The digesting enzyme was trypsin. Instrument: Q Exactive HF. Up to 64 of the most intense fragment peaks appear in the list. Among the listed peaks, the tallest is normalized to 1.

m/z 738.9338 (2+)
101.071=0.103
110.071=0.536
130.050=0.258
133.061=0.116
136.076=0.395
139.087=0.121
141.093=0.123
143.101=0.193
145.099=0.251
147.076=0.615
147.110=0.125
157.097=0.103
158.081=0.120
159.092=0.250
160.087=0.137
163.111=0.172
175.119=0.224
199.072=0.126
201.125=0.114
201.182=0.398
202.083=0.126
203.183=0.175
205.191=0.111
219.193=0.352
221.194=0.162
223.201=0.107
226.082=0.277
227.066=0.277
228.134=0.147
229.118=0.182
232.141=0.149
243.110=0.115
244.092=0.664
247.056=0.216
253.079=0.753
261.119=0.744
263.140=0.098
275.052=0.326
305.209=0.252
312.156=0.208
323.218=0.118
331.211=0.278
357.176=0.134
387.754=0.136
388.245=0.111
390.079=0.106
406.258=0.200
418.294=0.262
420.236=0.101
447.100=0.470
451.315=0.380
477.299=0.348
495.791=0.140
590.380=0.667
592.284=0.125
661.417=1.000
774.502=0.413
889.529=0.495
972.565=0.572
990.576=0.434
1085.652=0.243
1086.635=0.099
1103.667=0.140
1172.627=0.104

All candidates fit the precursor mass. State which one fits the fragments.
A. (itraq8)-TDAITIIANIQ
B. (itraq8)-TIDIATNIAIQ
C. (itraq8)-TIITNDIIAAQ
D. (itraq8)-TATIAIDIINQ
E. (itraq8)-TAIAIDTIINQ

Option E. The number of matched b and y ions is 3 for A, 2 for B, 2 for C, 6 for D and 10 for E.

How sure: 0.99
Ions assigned: 101.071 -> Imm-Q, 130.050 -> y1-NH3, 147.076 -> y1, 201.125 -> ID-CO internal, 228.134 -> IN internal, 229.118 -> ID internal, 243.110 -> y2-H2O, 244.092 -> y2-NH3, 261.119 -> y2, 357.176 -> y3-NH3, 406.258 -> b1, 477.299 -> b2, 590.380 -> b3, 661.417 -> b4, 774.502 -> b5, 889.529 -> b6, 972.565 -> b7-H2O, 990.576 -> b7, 1085.652 -> b8-H2O, 1103.667 -> b8